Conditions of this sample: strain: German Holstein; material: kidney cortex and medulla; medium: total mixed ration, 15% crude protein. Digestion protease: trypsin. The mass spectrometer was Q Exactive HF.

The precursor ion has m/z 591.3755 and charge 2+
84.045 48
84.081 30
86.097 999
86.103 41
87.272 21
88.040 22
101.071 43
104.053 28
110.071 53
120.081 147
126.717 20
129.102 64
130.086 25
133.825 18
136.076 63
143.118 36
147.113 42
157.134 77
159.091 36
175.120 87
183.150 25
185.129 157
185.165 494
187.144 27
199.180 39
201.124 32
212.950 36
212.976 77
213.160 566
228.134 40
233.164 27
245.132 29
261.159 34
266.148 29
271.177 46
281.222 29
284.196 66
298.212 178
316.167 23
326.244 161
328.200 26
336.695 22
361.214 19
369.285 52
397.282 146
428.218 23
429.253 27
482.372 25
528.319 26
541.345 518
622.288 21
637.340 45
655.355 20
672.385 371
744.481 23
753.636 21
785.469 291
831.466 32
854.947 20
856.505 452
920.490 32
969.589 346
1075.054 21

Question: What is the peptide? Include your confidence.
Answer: LVIALMPVGLR - 0.99

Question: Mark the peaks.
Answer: 86.10 immonium L/I; 213.16 b2; 541.35 y5; 185.17 a2; 856.51 y8; 672.39 y6; 969.59 y9; 785.47 y7; 298.21 int. IAL; 326.24 b3; 185.13 int. IA; 397.28 b4; 175.12 y1; 157.13 int. IA-28; 284.20 int. VIA; 369.29 a4; 271.18 y5^2+; 245.13 int. LM; 104.05 immonium M; 429.25 int. IALM; 328.20 y3-17; 316.17 int. ALM; 336.70 y6^2+; 655.36 y6-17